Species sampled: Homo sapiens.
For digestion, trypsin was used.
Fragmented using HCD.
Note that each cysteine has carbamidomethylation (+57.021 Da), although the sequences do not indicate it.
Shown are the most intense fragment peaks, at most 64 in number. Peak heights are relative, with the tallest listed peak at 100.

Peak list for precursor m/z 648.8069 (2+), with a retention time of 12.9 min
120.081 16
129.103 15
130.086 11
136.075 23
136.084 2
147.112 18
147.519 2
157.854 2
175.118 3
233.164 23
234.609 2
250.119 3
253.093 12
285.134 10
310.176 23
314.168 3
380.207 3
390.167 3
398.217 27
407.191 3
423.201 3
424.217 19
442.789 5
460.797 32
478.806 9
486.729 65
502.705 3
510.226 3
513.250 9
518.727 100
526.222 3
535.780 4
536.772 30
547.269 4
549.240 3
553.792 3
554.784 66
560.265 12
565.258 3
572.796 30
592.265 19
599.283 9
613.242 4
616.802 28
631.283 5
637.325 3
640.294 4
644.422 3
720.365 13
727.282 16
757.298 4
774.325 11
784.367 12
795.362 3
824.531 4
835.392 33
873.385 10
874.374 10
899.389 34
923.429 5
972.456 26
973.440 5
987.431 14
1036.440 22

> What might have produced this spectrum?
LFHDM[Oxidation]NVNYK, 0.99

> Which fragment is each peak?
y1 (147.11) | y2 (310.18) | y3 (424.22) | y5 (637.33) | y6 (784.37) | y7 (899.39) | y8 (1036.44) | y8^2 (518.73) | y9^2 (592.27) | b3 (398.22) | b4 (513.25) | b6 (774.33) | b7 (873.39) | b8 (987.43) | y1-18 (129.10) | y1-17 (130.09) | y3-17 (407.19) | y6-64 (720.37) | y7-64 (835.39) | y8-64 (972.46) | y8-64^2 (486.73) | y8-17^2 (510.23) | y9-64^2 (560.27) | b3-18 (380.21) | b6-17 (757.30) | b8-64 (923.43) | a2 (233.16) | parent-64^2 (616.80) | parent-17^2 (640.29) | internal HD (253.09) | internal FH (285.13) | imm(F) (120.08) | imm(Y) (136.08)

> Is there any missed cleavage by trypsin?
None present.

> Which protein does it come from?
Glutaredoxin-2, mitochondrial (GLRX2, Q9NS18), residues 86 to 95.

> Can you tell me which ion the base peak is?
The peak at m/z 518.727 is y8^2: the last 8 residues (HDMNVNYK), charge 2+.